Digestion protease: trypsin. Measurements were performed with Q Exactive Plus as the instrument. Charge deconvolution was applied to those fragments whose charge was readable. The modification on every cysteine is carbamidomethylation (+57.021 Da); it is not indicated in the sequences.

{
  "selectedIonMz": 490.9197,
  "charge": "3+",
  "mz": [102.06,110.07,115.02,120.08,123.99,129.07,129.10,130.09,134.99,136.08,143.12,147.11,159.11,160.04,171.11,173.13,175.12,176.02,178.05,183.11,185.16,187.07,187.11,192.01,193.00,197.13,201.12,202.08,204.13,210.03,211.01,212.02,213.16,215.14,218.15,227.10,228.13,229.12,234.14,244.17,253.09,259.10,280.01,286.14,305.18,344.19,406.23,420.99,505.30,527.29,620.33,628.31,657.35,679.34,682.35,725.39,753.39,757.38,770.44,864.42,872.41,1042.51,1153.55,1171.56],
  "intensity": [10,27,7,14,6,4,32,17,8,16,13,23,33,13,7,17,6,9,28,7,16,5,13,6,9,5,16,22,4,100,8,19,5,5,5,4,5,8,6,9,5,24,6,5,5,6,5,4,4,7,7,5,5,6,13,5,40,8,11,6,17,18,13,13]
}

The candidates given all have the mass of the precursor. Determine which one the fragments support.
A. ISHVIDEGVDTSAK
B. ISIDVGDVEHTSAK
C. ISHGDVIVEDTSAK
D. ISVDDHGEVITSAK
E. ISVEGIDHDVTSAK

The peptide is ISVEGIDHDVTSAK (E). Compare the matched b and y ions: 7 for A, 7 for B, 6 for C, 7 for D and 11 for E.

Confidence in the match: near certain, 99%
Fragment assignments: 129.10 = y1-H2O | 110.07 = Imm-H | 147.11 = y1 | 1042.51 = y10 | 130.09 = y1-NH3 | 872.41 = y8 | 173.13 = a2 | 201.12 = b2 | 1153.55 = y11-H2O | 1171.56 = y11 | 102.06 = Imm-E | 757.38 = y7 | 620.33 = y6 | 183.11 = b2-H2O | 406.23 = y4 | 305.18 = y3 | 218.15 = y2 | 286.14 = internal-VEG | 505.30 = y5